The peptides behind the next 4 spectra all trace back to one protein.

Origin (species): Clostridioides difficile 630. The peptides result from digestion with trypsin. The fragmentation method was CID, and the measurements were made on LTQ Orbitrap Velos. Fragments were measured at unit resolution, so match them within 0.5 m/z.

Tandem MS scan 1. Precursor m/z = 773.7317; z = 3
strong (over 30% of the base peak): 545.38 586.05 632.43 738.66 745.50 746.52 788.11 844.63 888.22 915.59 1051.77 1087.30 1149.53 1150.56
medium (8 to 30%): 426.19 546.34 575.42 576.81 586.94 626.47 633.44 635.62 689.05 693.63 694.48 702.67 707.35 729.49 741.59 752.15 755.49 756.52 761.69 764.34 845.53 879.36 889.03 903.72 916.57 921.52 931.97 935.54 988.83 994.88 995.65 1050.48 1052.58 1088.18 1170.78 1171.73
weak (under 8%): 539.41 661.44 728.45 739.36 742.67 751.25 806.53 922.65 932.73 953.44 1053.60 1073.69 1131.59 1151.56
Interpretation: DVEIGM[Oxidation]M[Oxidation]IEVPSAAVISDVLAK
Conf.: very strong, 99%
Fragment annotation:
545.38 → y5
546.34 → y5 isotope
586.05 → y12(2+)
632.43 → y6
633.44 → y6 isotope
635.62 → y13(2+)
661.44 → b6
728.45 → y7-NH3
729.49 → b14-H2O(2+)
738.66 → b14(2+)
745.50 → y7
746.52 → y7 isotope
788.11 → b15(2+)
844.63 → y8 or b16(2+)
888.22 → b17(2+)
903.72 → y17(2+)
915.59 → y9
916.57 → y9 isotope
921.52 → b8
922.65 → b8 isotope
931.97 → y18(2+)
988.83 → y19(2+)
1050.48 → b9
1051.77 → b20(2+)
1073.69 → y11
1087.30 → b21(2+)
1131.59 → b10-H2O
1149.53 → b10
1150.56 → b10 isotope
1170.78 → y12
1171.73 → y12 isotope

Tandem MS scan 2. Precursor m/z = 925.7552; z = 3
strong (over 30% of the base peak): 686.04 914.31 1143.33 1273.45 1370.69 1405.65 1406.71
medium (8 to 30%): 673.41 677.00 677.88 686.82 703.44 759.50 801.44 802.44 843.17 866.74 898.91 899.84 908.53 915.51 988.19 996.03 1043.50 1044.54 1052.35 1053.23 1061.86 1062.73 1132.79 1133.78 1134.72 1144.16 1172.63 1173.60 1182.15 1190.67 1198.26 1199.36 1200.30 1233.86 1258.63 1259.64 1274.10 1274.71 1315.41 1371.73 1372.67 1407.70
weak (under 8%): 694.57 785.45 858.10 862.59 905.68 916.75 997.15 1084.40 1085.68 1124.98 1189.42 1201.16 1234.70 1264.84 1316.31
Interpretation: TEFLYMDRDSFPTEEIQYEAYK
Conf.: very strong, 99%
Fragment annotation:
673.41 → y5
686.04 → y11(2+)
694.57 → b11-H2O(2+)
703.44 → b11(2+)
759.50 → y12(2+)
785.45 → b6
801.44 → y6
858.10 → b14-H2O(2+)
914.31 → y7
915.51 → y7 isotope
988.19 → b16(2+)
996.03 → y16(2+)
1043.50 → y8
1044.54 → y8 isotope
1133.78 → b18(2+)
1143.33 → y18(2+)
1172.63 → y9
1198.26 → b19(2+)
1233.86 → b20(2+)
1258.63 → b10
1259.64 → b10 isotope
1273.45 → y20(2+) or y10
1315.41 → b21(2+)
1370.69 → y11
1371.73 → y11 isotope
1405.65 → b11
1406.71 → b11 isotope

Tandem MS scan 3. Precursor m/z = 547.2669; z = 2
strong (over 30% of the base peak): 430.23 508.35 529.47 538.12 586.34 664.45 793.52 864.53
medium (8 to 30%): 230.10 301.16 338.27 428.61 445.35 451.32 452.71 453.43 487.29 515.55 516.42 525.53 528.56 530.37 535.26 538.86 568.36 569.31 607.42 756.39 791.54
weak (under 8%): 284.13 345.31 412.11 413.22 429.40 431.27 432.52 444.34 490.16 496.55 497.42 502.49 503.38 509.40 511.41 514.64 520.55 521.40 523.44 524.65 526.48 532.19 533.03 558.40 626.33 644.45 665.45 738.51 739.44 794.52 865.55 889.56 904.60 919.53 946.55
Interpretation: NDAEGVGLYR
Conf.: very strong, 99%
Fragment annotation:
230.10 → b2
284.13 → b3-NH3
301.16 → b3
338.27 → y2
413.22 → b4-NH3
430.23 → b4
431.27 → b4 isotope
451.32 → y3
487.29 → b5
508.35 → y4
509.40 → y4 isotope
538.12 → prec-H2O(2+)
568.36 → b6-H2O
569.31 → b6-NH3
586.34 → b6
607.42 → y5
626.33 → b7-NH3
664.45 → y6
665.45 → y6 isotope
739.44 → b8-NH3
756.39 → b8
793.52 → y7
794.52 → y7 isotope
864.53 → y8
865.55 → y8 isotope
919.53 → b9

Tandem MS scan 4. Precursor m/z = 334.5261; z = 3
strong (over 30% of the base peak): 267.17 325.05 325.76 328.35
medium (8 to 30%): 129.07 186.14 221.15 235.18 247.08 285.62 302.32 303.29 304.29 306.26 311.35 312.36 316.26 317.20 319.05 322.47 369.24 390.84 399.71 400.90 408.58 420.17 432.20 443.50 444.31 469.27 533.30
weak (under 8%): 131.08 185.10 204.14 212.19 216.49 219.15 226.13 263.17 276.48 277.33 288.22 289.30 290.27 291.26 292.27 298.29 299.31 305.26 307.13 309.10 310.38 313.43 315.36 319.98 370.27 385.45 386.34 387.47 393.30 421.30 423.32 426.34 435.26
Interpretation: GKPSVTLDGK
Conf.: very strong, 99%
Fragment annotation:
129.07 → y1-H2O
186.14 → b2 or y2-H2O
204.14 → y2
235.18 → b5(2+)
267.17 → y5(2+)
285.62 → b6(2+)
319.05 → y3
328.35 → prec-H2O(3+)
399.71 → b8(2+) or y8-H2O(2+)
432.20 → y4
469.27 → b5
533.30 → y5

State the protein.
Phosphoenolpyruvate-protein phosphotransferase (ptsI, Q183J1).

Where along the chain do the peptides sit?
GKPSVTLDGK (257-266), NDAEGVGLYR (286-295), TEFLYMDRDSFPTEEIQYEAYK (296-317), DVEIGMMIEVPSAAVISDVLAK (422-443).

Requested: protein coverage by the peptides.
Residue count: 64 covered of 570 total (11%).